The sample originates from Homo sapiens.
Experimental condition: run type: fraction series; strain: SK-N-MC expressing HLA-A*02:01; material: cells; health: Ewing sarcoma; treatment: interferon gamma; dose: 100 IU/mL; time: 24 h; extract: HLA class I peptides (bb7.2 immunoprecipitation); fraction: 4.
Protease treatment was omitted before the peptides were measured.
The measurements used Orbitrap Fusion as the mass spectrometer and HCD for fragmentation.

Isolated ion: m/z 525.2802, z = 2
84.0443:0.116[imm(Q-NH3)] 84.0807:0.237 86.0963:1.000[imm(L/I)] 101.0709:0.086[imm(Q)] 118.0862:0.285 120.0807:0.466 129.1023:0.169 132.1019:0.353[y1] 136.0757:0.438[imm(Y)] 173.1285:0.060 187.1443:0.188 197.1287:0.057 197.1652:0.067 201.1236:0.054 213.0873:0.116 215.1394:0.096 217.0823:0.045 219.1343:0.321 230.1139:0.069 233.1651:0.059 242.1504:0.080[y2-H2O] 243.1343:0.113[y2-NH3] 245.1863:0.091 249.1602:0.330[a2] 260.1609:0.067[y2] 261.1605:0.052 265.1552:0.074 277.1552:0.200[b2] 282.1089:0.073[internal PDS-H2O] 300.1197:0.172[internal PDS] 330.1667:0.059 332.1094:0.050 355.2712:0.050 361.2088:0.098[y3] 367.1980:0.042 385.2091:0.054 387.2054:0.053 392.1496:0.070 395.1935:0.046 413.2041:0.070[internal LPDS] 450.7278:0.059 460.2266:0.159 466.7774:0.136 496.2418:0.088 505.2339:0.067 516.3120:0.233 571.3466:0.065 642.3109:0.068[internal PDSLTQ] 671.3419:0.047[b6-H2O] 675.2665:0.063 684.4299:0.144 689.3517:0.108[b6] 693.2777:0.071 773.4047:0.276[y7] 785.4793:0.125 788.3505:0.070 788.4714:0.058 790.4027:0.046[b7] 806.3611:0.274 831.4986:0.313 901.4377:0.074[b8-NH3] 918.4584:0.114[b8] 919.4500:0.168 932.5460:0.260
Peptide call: YLPDSLTQL [high, 95%]
Mods: none
Formula: C48H76N10O16
Precursor error: +1.7 ppm
Intensity explained: 43%
Bond coverage: 4 of 8
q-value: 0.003
Protein's organism: Homo sapiens
Neutral mass: 1048.546 Da
Order taken from the database: Y1-L2, P3-L6
Probable second peptide in the scan: KILSELFTV, charge 2, m/z 525.32; its peaks: 118.0862 y1 | 219.1343 y2 | 355.2712 b3 | 571.3466 b5 | 684.4299 b6 | 831.4986 b7 | 932.5460 b8